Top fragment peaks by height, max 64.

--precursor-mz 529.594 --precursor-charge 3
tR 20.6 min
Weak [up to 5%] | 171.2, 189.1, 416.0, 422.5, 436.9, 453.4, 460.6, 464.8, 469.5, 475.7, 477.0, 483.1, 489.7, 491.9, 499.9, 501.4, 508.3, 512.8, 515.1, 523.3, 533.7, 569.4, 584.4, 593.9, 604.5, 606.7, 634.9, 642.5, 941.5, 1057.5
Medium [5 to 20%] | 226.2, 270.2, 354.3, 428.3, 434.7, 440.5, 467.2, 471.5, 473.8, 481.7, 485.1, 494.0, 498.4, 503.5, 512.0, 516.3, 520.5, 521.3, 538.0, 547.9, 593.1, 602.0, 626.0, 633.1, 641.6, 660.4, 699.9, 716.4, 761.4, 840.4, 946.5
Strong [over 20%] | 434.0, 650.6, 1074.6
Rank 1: STVPQQGQTGYHQR - very strong
Modified residues: none
Monoisotopic mass: 1585.7597 Da
Intensity explained: 54%
Cleavages seen: 7 of 13
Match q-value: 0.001
Observed mass: 1585.760 Da
Ions assigned:
650.6,y11(2+)
434.0,y11(3+)
1074.6,y9
946.5,y8
593.1,y10-H2O(2+)
761.4,y6
602.0,y10(2+)
270.2,b3-H2O
699.9,y12(2+)
467.2,y12(3+)
641.6,y11-H2O(2+)
538.0,y9(2+)
473.8,y8(2+)
660.4,y5
189.1,b2
1057.5,y9-NH3
171.2,b2-H2O

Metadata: The sample: run type: fraction series; organism: Candidatus Nanohaloarchaeum antarcticus with Halorubrum lacusprofundi (enrichment co-culture); material: cells (whole cell protein extract); extract: SDS-PAGE gel slice, in-gel trypsin digest; fraction: gel slice above 315 kDa. Cleavage enzyme: trypsin. Spectra were acquired on Orbitrap Fusion Lumos. Expect fragment mass errors of up to 0.5 m/z.